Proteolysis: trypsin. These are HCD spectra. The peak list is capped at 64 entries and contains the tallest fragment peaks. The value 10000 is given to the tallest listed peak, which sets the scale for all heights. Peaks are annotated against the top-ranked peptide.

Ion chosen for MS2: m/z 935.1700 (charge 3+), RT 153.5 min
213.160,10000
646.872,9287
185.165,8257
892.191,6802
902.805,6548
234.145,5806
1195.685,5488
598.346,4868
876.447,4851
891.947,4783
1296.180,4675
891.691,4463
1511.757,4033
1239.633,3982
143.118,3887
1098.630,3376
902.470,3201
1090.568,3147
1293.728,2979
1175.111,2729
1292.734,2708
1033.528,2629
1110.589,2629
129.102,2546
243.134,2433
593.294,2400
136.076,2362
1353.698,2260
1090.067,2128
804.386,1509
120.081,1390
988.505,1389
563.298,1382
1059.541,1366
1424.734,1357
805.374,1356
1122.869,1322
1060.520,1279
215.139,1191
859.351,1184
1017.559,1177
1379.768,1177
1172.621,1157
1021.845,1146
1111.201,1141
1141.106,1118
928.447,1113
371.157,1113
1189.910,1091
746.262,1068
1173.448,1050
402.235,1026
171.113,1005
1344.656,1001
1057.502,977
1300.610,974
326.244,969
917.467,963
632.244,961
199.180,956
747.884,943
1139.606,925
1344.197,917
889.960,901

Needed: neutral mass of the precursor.
The neutral mass is 2802.488 Da, from (m/z − 1.00728) × 3.

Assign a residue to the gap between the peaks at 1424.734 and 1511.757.
The spacing comes out at 87.023. That corresponds to serine (S), residue mass 87.032.

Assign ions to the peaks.
b2 213.160; y11(2+) 646.872; a2 185.165; y2 234.145; y10 1195.685; y10(2+) 598.346; y23(2+) 1296.180; b14 1511.757; y22(2+) 1239.633; y9 1098.630; y11 iso1 1293.728; y21(2+) 1175.111; y11 1292.734; y20(2+) 1110.589; y1-18 129.102; int LE 243.134; b10(2+) 563.298; b13 1424.734; int LE-28 215.139; y18(2+) 1017.559; y12 1379.768; int ADSP 371.157; b3 326.244; b14-17(2+) 747.884; y24-17(2+) 1344.197

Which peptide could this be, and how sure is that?
* VLLEEGEAQRLADSPPPQVWQLISK | secure, 99%

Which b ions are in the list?
b2, b3, b10, b13 and b14.

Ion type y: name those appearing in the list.
y2, y9, y10, y11, y12, y18, y20, y21, y22 and y23.

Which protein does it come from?
Ubiquitin-like protein 4A (UBL4A, P11441), residues 77 to 101.